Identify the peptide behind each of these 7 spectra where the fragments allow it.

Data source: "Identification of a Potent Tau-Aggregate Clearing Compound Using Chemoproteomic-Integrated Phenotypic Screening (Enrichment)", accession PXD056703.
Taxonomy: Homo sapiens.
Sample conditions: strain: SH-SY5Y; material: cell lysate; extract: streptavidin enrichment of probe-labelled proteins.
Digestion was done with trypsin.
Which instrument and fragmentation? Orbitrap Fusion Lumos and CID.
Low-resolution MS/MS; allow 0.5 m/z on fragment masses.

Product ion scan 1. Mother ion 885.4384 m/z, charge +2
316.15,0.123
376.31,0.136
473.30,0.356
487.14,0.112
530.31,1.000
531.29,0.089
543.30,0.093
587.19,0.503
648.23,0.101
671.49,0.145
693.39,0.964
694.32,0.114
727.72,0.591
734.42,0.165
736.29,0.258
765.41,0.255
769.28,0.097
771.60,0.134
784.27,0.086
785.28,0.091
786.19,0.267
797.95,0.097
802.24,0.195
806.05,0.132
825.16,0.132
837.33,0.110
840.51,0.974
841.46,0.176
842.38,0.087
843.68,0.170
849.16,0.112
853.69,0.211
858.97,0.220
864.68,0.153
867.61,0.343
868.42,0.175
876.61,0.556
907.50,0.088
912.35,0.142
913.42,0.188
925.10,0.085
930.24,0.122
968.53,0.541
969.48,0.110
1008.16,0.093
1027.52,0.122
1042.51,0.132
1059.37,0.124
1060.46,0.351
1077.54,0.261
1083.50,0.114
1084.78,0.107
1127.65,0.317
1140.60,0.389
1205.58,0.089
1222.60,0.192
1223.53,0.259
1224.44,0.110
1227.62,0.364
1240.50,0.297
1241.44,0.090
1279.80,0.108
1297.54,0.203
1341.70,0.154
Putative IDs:
1. WELNSGDGAFYGPK(tmt) (confident, 99%)
What each peak is: 376.31 is y1 +K(tmt) | 473.30 is y2 +P | 530.31 is y3 +G | 693.39 is y4 +Y | 840.51 is y5 +F | 968.53 is y7 +GA | 1083.50 is y8 +D | 1140.60 is y9 +G | 1227.62 is y10 +S | 1341.70 is y11 +N | 671.49 is y11^2 | 727.72 is y12^2 +L | 316.15 is b2 +WE | 543.30 is b4 +LN | 802.24 is b7 +SGD | 930.24 is b9 +GA | 1077.54 is b10 +F | 1240.50 is b11 +Y | 1297.54 is b12 +G | 784.27 is b7-H2O | 785.28 is b7-NH3 | 912.35 is b9-H2O | 913.42 is b9-NH3 | 1059.37 is b10-H2O | 1060.46 is b10-NH3 | 1223.53 is b11-NH3 | 876.61 is p-H2O^2 | 531.29 is y3 13C | 694.32 is y4 13C | 841.46 is y5 13C | 969.48 is y7 13C | 1224.44 is b11-NH3 13C | 1241.44 is b11 13C

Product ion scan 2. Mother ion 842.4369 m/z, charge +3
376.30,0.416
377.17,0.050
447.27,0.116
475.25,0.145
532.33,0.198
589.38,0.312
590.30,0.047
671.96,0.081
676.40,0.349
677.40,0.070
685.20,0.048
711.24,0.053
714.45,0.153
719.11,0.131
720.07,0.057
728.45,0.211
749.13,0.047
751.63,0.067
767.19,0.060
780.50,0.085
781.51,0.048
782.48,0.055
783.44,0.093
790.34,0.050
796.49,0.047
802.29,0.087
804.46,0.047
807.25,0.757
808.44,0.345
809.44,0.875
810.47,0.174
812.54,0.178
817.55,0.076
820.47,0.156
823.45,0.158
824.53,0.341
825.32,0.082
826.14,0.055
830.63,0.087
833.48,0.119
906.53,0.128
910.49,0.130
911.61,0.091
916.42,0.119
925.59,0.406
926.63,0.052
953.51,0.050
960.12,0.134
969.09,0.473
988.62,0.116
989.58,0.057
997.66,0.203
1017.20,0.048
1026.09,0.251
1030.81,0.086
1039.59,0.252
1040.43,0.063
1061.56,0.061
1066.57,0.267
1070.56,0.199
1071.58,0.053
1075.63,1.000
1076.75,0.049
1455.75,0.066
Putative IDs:
1. VK(tmt)QEPGTEDEIC(cam)SFSGGVK(tmt) (confident, 99%)
What each peak is: 376.30 is y1 +K(tmt) | 475.25 is y2 +V | 532.33 is y3 +G | 589.38 is y4 +G | 676.40 is y5 +S | 823.45 is y6 +F | 910.49 is y7 +S | 1070.56 is y8 +C(cam) | 906.53 is y15^2 | 809.44 is y18^3 +K(tmt)QE | 671.96 is b10^2 | 1455.75 is b11 +I | 728.45 is b11^2 | 925.59 is b14^2 +C(cam)SF | 969.09 is b15^2 +S | 997.66 is b16^2 +G | 1075.63 is b18^2 +GV | 820.47 is y13-H2O^2 | 916.42 is b14-H2O^2 | 960.12 is b15-H2O^2 | 988.62 is b16-H2O^2 | 1066.57 is b18-H2O^2 | 783.44 is a5 | 714.45 is b4 or y11^2 | 1026.09 is b17^2 or y17-H2O^2 | 377.17 is y1 13C | 590.30 is y4 13C | 677.40 is y5 13C | 911.61 is y7 13C | 1071.58 is y8 13C

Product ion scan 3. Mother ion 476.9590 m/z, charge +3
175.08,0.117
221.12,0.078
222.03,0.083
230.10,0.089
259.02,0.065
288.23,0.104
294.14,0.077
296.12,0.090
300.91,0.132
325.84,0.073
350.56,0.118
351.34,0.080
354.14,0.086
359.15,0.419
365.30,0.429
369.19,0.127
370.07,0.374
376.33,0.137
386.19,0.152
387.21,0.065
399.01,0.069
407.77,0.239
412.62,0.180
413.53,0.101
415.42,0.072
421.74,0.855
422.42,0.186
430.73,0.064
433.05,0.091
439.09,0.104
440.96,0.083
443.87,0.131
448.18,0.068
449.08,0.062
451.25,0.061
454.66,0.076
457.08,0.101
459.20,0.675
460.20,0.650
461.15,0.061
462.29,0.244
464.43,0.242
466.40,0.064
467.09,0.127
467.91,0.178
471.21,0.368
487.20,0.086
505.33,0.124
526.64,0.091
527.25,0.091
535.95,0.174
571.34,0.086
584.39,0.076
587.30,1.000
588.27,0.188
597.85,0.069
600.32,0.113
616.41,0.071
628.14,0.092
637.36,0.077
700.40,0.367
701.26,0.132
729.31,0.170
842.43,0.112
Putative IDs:
1. LK(tmt)EELIDAIR (confident, 99%)
What each peak is: 175.08 is y1 +R | 288.23 is y2 +I | 359.15 is y3 +A | 587.30 is y5 +ID | 294.14 is y5^2 | 700.40 is y6 +L | 350.56 is y6^2 | 415.42 is y7^2 +E | 600.32 is b3 +LK(tmt)E | 300.91 is b3^2 | 729.31 is b4 +E | 365.30 is b4^2 | 842.43 is b5 +L | 421.74 is b5^2 | 535.95 is b7^2 +ID | 571.34 is b8^2 +A | 628.14 is b9^2 +I | 588.27 is y5 13C | 701.26 is y6 13C

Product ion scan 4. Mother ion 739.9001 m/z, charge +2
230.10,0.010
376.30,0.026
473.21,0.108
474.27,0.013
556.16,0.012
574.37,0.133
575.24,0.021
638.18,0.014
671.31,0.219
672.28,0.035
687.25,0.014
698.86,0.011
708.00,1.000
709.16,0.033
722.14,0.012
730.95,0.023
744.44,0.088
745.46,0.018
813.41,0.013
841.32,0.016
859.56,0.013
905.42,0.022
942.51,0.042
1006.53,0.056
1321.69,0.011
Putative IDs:
1. (tmt)-GADM(ox)N(deam)GLPTK(tmt) (confident, 98%)
What each peak is: 376.30 is y1 +K(tmt) | 574.37 is y3 +PT | 744.44 is y5 +GL | 1006.53 is y7 +M(ox)N(deam) | 473.21 is b3 +(tmt)-GAD | 905.42 is b7 | 730.95 is p-H2O^2 | 474.27 is b3 13C | 575.24 is y3 13C | 745.46 is y5 13C

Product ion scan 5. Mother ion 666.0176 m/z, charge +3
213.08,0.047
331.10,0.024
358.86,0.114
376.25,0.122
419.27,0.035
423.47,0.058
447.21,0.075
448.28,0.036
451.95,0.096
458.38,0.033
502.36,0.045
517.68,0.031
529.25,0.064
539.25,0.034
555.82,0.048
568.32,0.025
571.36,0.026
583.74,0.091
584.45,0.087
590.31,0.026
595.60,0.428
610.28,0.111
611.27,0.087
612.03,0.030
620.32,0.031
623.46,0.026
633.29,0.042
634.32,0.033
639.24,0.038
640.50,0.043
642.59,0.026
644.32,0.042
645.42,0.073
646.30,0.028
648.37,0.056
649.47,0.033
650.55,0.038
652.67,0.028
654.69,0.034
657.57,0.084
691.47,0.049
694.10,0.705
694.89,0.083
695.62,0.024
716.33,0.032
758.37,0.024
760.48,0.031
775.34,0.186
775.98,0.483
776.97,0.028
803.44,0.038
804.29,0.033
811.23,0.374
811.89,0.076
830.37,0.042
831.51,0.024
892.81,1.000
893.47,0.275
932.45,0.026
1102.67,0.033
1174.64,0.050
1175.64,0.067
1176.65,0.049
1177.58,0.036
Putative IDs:
1. VLYAYGYYTGEPSK(tmt)R (confident, 99%)
What each peak is: 716.33 is y4 | 358.86 is y4^2 | 451.95 is y6^2 +GE | 502.36 is y7^2 +T | 583.74 is y8^2 +Y | 694.10 is y10^2 +GY | 775.34 is y11^2 +Y | 811.23 is y12^2 +A | 892.81 is y13^2 +Y | 595.60 is y13^3 | 213.08 is b2 +VL | 376.25 is b3 +Y | 447.21 is b4 +A | 610.28 is b5 +Y | 830.37 is b7 +GY | 831.51 is b7 13C

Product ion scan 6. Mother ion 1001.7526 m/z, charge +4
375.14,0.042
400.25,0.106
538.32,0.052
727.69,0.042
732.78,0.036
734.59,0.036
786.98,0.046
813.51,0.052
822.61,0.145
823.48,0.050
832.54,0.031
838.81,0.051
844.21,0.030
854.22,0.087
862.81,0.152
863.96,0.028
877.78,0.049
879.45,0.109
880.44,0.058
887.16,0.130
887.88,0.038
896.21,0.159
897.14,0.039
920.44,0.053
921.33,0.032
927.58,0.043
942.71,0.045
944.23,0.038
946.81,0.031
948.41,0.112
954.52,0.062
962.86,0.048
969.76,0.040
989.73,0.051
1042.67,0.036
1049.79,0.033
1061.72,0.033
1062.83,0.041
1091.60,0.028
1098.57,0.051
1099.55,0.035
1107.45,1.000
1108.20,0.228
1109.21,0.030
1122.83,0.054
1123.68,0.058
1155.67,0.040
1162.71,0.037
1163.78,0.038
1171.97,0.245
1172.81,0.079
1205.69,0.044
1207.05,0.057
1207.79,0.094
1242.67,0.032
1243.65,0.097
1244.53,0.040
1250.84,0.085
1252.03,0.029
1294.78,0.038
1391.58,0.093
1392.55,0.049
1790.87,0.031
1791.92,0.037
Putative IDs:
1. (tmt)-GLPN(deam)GGGGGGGSGSSSSSAEPPLFPDIVELNVGGQVYVTR via the M+1 peak (probable, 90%)
What each peak is: 375.14 is y3 +VTR | 538.32 is y4 +Y | 879.45 is y8 | 1205.69 is y11 +LNV | 1107.45 is y20^2 | 1250.84 is y23^2 +SAE | 400.25 is b2 +(tmt)-GL | 954.52 is b10 | 1098.57 is b12 +GS | 1155.67 is b13 +G | 1242.67 is b14 +S | 1790.87 is b20 | 896.21 is b20^2 | 887.16 is b20-H2O^2 | 1171.97 is y21^2 or b25^2 | 1099.55 is b12 13C | 1791.92 is b20 13C

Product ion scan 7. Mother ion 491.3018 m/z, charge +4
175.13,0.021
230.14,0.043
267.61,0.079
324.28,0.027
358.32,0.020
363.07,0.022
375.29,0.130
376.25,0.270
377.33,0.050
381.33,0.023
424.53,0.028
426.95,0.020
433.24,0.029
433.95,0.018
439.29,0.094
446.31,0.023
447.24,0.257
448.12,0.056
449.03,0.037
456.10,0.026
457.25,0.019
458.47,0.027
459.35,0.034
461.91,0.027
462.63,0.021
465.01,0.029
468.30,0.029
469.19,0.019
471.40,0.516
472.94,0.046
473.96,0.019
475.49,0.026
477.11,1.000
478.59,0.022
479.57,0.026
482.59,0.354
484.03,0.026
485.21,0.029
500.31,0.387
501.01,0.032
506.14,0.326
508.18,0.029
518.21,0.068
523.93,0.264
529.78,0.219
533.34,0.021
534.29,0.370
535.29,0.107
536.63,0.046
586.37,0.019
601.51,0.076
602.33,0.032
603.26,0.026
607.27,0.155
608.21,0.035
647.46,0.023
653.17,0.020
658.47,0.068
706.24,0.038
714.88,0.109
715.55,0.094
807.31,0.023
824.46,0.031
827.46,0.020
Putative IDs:
1. K(tmt)LDEK(tmt)ENLSAK(tmt) (likely, 65%)
2. (tmt)-KLDEK(tmt)ENLSAK(tmt) (unlikely, 30%)
What each peak is, assuming the first: 376.25 is y1 +K(tmt) | 447.24 is y2 +A | 534.29 is y3 +S | 647.46 is y4 +L | 381.33 is y5^2 +N | 471.40 is b2 +K(tmt)L | 586.37 is b3 +D | 658.47 is b7^2 | 439.29 is b7^3 | 714.88 is b8^2 +L | 477.11 is b8^3 | 506.14 is b9^3 +S | 523.93 is b10-H2O^3 or b10-NH3^3 | 529.78 is b10^3 or y10-H2O^3 | 377.33 is y1 13C | 448.12 is y2 13C | 535.29 is y3 13C